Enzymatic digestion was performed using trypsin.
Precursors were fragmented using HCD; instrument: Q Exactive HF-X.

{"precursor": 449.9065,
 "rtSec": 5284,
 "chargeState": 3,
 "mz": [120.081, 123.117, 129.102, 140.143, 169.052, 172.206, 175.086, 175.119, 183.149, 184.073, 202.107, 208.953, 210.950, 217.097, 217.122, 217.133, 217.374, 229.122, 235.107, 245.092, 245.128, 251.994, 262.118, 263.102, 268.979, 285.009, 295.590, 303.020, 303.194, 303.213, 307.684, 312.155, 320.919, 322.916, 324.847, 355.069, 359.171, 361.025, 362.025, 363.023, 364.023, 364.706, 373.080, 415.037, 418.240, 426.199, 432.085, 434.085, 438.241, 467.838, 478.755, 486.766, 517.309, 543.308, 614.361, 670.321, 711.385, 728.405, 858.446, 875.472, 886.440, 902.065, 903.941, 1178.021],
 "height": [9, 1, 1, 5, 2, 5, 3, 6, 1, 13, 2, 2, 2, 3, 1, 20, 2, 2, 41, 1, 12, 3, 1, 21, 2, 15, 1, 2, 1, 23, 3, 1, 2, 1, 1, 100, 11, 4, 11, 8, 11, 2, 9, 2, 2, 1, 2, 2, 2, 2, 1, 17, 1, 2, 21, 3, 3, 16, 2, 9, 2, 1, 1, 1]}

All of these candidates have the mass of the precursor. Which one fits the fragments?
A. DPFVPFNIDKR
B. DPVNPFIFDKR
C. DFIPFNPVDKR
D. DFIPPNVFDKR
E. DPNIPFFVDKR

C
Totals of matched b and y ions: 3 for A, 6 for B, 13 for C, 8 for D and 4 for E.

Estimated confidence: very high, 99%
Ion assignments:
mz,ion
235.11,a2+
303.21,y2+
614.36,y5+
263.10,b2+
486.77,y8++
728.41,y6+
359.17,internal PFN
120.08,immonium F
875.47,y7+
175.12,y1+
670.32,internal PFNPVD
307.68,y5++
711.39,y6-NH3+
438.24,y7++
364.71,y6++
418.24,y3+
543.31,y9++
858.45,y7-NH3+
324.85,y8+++
245.09,b2-H2O+
426.20,internal NPVD
517.31,y4+
312.16,internal PVD